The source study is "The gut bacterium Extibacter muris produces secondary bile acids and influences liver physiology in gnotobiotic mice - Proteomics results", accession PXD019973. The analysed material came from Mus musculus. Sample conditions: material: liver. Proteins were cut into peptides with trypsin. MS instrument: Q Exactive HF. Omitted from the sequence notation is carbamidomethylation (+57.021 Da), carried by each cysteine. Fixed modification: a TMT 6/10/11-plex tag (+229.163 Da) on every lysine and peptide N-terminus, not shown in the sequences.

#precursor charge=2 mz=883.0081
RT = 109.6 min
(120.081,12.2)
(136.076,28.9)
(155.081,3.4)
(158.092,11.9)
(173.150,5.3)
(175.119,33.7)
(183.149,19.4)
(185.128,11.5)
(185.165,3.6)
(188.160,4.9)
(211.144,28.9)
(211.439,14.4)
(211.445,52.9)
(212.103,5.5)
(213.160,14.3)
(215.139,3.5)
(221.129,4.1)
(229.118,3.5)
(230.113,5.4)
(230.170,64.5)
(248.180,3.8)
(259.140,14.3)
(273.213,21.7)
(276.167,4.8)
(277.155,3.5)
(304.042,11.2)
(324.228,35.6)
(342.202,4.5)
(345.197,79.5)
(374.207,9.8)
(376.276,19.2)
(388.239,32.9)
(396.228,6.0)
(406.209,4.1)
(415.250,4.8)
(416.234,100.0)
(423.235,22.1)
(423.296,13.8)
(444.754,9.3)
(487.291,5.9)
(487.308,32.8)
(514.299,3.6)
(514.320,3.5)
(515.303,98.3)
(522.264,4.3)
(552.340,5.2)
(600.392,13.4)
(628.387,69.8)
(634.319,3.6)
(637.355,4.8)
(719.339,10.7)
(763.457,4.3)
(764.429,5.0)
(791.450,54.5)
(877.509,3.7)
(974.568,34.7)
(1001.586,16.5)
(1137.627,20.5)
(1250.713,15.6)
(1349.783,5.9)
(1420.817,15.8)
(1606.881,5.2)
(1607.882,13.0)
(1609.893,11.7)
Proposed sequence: DAVIYPILVEFTR
Confidence in the match: very strong
Modifications: only the fixed ones | Chemical formula: C81[13C]4H134N17[15N]O22 | Calculated mass: 1764.0025 Da | Explained intensity: 80% | Cleavages seen: 10 of 12 | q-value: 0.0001 | From protein: Hypoxia up-regulated protein 1 (Hyou1, Q9JKR6) | Neutral mass: 1764.002 Da | Order not fixed by the main ion series: L8-E10
Annotation:
* 120.08 = imm F
* 136.08 = imm Y
* 158.09 = y1-NH3
* 175.12 = y1
* 183.15 = PI-CO internal
* 185.17 = VI-CO internal
* 211.14 = PI internal
* 213.16 = VI internal
* 229.12 = VE internal
* 230.17 = whole tag
* 259.14 = y2-NH3
* 276.17 = y2
* 277.16 = IY internal
* 324.23 = PIL internal
* 342.20 = LVE internal
* 345.20 = b1
* 374.21 = y6-NH3++
* 388.24 = a2
* 406.21 = y3-NH3
* 416.23 = b2
* 423.24 = y3
* 423.30 = PILV internal
* 487.29 = IYPI internal
* 487.31 = a3
* 515.30 = b3
* 552.34 = PILVE internal
* 600.39 = a4
* 628.39 = b4
* 634.32 = y5-NH3
* 763.46 = a5
* 764.43 = y6
* 791.45 = b5
* 877.51 = y7
* 974.57 = y8
* 1001.59 = b7
* 1137.63 = y9
* 1250.71 = y10
* 1349.78 = y11
* 1420.82 = y12